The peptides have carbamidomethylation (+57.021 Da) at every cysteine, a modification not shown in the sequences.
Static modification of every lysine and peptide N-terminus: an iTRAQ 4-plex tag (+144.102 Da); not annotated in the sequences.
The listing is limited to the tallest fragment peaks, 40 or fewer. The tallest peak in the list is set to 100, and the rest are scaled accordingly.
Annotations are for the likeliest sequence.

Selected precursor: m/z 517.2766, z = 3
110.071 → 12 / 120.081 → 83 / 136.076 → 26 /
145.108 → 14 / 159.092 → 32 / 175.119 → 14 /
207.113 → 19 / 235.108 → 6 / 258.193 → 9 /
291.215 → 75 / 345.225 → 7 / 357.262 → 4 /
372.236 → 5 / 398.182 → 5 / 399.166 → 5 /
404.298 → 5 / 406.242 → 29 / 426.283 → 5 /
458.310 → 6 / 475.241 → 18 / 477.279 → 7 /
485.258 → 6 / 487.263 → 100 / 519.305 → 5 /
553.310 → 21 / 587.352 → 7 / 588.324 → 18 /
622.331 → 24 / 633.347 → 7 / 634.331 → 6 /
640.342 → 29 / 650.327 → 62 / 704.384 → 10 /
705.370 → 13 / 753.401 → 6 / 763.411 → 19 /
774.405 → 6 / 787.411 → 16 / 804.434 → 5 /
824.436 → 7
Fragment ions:
y1: 291.215
y2: 406.242
y3: 553.310
y4: 640.342
y5: 787.411
b1: 258.193
b2: 372.236
b3: 487.263
b4: 650.327
b5: 763.411
y4-18: 622.331
int(FS-28): 207.113
int(FS): 235.108
imm(F): 120.081
imm(Y): 136.076
tag ion: 145.108
Likeliest peptide: LNDYIFSFDK (prob. 0.99)
Modified residues: only the fixed ones | Elemental formula: C68[13C]6H108N14[15N]2O20 | Intensity explained: 72% | Protein: Arginine--tRNA ligase, cytoplasmic (Rars1, Q9D0I9) | Protein positions: 513-522

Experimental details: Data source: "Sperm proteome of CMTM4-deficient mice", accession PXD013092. Taxonomy: Mus musculus. The digest was prepared with trypsin. Run on Q Exactive.